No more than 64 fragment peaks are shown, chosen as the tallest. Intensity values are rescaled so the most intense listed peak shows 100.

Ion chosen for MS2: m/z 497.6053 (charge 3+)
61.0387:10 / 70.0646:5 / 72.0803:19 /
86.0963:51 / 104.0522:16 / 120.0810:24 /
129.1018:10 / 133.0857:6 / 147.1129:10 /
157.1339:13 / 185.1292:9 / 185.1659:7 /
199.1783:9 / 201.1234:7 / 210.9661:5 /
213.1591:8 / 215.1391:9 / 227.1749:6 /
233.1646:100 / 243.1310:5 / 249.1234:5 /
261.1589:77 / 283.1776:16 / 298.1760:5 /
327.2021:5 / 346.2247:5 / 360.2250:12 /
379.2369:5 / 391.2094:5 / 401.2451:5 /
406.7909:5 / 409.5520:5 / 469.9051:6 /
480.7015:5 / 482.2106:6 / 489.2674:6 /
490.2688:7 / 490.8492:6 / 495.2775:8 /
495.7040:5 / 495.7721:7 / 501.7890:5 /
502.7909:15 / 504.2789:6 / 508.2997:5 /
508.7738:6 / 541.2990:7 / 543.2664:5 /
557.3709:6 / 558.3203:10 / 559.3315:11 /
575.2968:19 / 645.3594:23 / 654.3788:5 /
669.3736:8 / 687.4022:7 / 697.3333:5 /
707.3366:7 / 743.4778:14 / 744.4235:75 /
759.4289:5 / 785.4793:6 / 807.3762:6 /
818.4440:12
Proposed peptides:
1. ILKESLTMWNQK (0.45)
Fragment ions:
86.0963	imm(L/I)
104.0522	imm(M)
129.1018	y1-H2O
147.1129	y1
199.1783	a2
227.1749	b2
575.2968	y4
785.4793	b7
807.3762	y6

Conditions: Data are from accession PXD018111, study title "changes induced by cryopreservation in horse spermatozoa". The sample was obtained from Equus caballus. Experimental condition: material: spermatozoa; method: UHPLC-Q-TOF MS/MS, positive mode. The sample was digested using trypsin. Fragmentation = CID.